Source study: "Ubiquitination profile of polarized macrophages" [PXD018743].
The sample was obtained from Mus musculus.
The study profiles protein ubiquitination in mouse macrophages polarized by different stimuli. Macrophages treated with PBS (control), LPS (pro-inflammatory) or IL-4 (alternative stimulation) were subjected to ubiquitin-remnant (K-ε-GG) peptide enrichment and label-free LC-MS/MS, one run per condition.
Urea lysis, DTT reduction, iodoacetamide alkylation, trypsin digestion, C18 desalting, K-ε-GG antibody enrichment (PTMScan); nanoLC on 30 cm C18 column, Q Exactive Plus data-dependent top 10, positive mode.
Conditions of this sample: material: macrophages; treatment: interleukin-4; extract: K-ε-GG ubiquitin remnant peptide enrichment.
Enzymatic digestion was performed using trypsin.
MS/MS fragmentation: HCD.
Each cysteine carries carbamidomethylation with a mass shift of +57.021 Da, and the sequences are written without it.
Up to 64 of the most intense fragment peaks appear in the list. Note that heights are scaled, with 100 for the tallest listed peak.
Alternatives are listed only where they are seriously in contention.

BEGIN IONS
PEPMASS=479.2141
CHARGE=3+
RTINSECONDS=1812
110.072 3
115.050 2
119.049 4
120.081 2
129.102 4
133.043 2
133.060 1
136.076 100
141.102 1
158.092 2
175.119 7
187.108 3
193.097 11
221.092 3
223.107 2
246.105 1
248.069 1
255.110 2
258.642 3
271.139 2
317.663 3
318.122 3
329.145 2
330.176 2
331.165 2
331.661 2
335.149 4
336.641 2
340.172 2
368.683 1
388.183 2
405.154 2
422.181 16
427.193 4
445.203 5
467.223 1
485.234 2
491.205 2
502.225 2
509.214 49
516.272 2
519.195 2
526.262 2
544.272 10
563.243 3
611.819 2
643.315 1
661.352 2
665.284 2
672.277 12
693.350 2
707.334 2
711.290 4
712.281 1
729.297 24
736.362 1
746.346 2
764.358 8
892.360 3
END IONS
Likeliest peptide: SK(gg)DVYGYSSCR (very strong, 99%)
Modified residues: a diglycine remnant of ubiquitin on K2
Calculated monoisotopic mass: 1434.6198 Da
Precursor mass error: +0.5 ppm
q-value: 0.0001
Taxon: Mus musculus
Observed mass: 1434.620 Da
Order taken from the database: S1-K2
Interpreted peaks: 175.119 -> y1, 335.149 -> y2, 422.181 -> y3, 509.214 -> y4, 255.110 -> y4^2, 672.277 -> y5, 336.641 -> y5^2, 729.297 -> y6, 892.360 -> y7, 330.176 -> b2, 445.203 -> b3, 223.107 -> b3^2, 544.272 -> b4, 707.334 -> b5, 764.358 -> b6, 158.092 -> y1-NH3, 318.122 -> y2-NH3, 405.154 -> y3-NH3, 491.205 -> y4-H2O, 246.105 -> y4-H2O^2, 711.290 -> y6-H2O, 427.193 -> b3-H2O, 526.262 -> b4-H2O, 746.346 -> b6-H2O, 736.362 -> a6, 193.097 -> internal YG-CO, 221.092 -> internal YG, 248.069 -> internal SC, 133.043 -> imm(C(cam)), 136.076 -> imm(Y)